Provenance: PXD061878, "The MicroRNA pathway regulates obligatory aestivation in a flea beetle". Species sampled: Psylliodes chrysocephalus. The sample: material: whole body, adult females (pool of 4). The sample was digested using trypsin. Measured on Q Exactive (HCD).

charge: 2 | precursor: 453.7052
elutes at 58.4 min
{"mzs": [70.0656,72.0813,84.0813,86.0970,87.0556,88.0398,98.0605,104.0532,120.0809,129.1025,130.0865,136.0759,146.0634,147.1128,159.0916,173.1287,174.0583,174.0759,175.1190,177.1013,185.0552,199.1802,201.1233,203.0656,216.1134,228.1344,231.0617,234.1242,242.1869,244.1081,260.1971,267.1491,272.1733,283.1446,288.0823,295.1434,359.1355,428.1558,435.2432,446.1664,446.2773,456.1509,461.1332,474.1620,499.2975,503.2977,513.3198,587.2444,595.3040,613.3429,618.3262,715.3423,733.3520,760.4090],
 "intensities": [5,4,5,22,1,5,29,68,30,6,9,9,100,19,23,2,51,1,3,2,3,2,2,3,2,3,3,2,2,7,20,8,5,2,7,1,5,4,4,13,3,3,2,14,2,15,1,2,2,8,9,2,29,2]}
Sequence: [Acetyl]-MDDGWIK
How sure: 99%
Alternatives: -
Modified residues: acetylation on the N-terminus
Molecular formula: C40H59N9O13S
Monoisotopic mass: 905.3953 Da
Precursor error: +0.6 ppm
Share of listed intensity explained: 74%
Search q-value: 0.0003
Protein's organism: Psylliodes chrysocephalus
Peak identities: 147.11 y1 +K | 260.20 y2 +I | 446.28 y3 +W | 503.30 y4 +G | 618.33 y5 +D | 733.35 y6 +D | 174.06 b1 +[Acetyl]-M | 461.13 b4 +DDG | 129.10 y1-H2O | 130.09 y1-NH3 | 242.19 y2-H2O | 715.34 y6-H2O | 146.06 a1 | 203.07 internal DD-CO | 216.11 internal GW-CO | 231.06 internal DD | 244.11 internal GW | 288.08 internal DDG | 359.14 internal DGW | 474.16 internal DDGW | 84.08 Imm-K-NH3 | 86.10 Imm-L/I | 88.04 Imm-D | 104.05 Imm-M | 159.09 Imm-W